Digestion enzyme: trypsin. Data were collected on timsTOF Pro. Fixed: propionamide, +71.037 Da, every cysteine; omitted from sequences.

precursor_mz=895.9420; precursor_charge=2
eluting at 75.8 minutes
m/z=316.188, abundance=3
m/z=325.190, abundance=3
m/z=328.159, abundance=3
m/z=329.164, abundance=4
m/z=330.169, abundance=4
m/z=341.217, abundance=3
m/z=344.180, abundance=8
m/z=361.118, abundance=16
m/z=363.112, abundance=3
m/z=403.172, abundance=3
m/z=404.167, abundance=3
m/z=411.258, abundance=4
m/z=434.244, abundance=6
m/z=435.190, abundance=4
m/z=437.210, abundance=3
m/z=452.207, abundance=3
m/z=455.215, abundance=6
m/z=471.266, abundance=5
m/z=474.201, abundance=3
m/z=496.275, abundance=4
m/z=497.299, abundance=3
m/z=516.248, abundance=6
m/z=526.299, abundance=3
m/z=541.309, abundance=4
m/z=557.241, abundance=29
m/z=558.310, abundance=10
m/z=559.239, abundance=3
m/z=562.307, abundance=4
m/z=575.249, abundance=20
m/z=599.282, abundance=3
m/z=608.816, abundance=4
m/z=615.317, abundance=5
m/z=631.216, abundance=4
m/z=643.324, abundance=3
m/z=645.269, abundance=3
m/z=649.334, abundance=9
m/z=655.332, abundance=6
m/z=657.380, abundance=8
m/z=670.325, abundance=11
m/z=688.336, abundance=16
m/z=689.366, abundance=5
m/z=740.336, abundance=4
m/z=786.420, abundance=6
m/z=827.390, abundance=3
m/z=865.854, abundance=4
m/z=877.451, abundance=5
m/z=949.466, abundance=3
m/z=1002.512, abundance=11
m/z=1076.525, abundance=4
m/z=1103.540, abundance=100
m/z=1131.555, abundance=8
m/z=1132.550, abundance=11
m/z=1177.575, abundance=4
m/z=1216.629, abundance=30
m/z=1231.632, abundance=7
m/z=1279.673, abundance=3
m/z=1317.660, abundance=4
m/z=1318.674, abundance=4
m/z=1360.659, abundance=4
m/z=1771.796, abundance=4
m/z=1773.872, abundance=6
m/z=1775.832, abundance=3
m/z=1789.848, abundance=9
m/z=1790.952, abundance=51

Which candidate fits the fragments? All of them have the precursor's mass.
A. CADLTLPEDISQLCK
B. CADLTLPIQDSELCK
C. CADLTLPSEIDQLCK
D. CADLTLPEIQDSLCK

CADLTLPEDISQLCK, listed as A. Matched ions (b and y): 12 for A, 9 for B, 10 for C and 10 for D.

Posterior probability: 99%
Fragment assignments:
| m/z | ion |
|---|---|
| 434.24 | y3 |
| 562.31 | y4 |
| 649.33 | y5 |
| 877.45 | y7 |
| 1103.54 | y9 |
| 1216.63 | y10 |
| 608.82 | y10++ |
| 1317.66 | y11 |
| 361.12 | b3 |
| 474.20 | b4 |
| 575.25 | b5 |
| 688.34 | b6 |
| 557.24 | b5-H2O |
| 670.33 | b6-H2O |
| 455.22 | int. LPED |
| 1318.67 | y11 isotope |